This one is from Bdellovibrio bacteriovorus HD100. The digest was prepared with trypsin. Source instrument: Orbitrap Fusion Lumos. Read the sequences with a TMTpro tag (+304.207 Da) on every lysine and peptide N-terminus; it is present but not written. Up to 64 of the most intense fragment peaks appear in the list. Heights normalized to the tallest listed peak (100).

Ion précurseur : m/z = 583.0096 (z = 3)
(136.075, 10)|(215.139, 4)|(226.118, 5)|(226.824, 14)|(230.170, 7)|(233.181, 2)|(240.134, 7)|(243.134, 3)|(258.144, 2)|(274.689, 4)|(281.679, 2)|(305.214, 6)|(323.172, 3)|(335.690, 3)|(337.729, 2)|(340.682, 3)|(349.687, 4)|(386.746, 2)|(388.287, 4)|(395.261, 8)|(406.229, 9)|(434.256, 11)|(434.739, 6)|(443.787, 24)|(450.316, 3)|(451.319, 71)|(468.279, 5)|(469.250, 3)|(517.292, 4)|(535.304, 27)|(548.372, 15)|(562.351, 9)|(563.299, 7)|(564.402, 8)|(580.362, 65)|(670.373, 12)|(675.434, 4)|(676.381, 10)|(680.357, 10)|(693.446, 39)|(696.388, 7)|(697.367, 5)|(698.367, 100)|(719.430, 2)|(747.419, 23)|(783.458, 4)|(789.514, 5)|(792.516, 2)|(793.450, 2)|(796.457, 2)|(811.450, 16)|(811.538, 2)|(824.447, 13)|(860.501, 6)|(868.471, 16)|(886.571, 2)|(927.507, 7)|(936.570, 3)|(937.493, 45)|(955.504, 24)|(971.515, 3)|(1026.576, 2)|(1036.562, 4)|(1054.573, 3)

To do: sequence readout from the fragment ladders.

Precursor (3+) at m/z 583.0096: neutral mass 1746.007 Da.

In the y series, reading runs from the C-terminus and begins at water plus a proton (19.018):
y1 451.319: +432.301 = K(+304.21)
y2 580.362: +129.043 = E
y3 693.446: +113.084 = L/I
y4 792.516: +99.070 = V
y6 936.570: +144.054 = possibly G + S (order not shown)
Gap between the last y ion and the whole peptide (MH+): 810.44 = a gap that this step does not resolve

The b-ion series, read from the N-terminus, with a start of 1.007 (one proton):
b1 434.256: +433.249 = E with the terminal +304.21
b2 535.304: +101.048 = T
b3 698.367: +163.063 = Y
b4 811.450: +113.083 = L/I
b5 868.471: +57.021 = G
b6 955.504: +87.033 = S
b7 1054.573: +99.069 = V
Interval from the last b ion to the full peptide (MH+ less H2O): 674.43 = a gap that this step does not resolve

Calculated mass 1746.006 Da; matched peptide ETYIGSVLEK. The ladders do not distinguish L from I.

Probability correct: 99%
Annotated peaks:
mz,ion
136.075,imm(Y)
215.139,internal LE-CO
240.134,internal IGS-H2O
243.134,internal LE
258.144,internal IGS
281.679,y2-H2O++
305.214,tag ion
434.256,b1
451.319,y1
517.292,b2-H2O
535.304,b2
562.351,y2-H2O
580.362,y2
670.373,a3
675.434,y3-H2O
680.357,b3-H2O
693.446,y3
698.367,b3
783.458,a4
792.516,y4
811.450,b4
868.471,b5
927.507,a6
936.570,y6
937.493,b6-H2O
955.504,b6
1026.576,a7
1036.562,b7-H2O
1054.573,b7
Probable co-eluting peptide: EELAIPPQIK, 3+, precursor 582.69. Ions: b2 563.299, y2 564.402, b3 676.381, b4 747.419, y4 789.514, b5 860.501, y5 886.571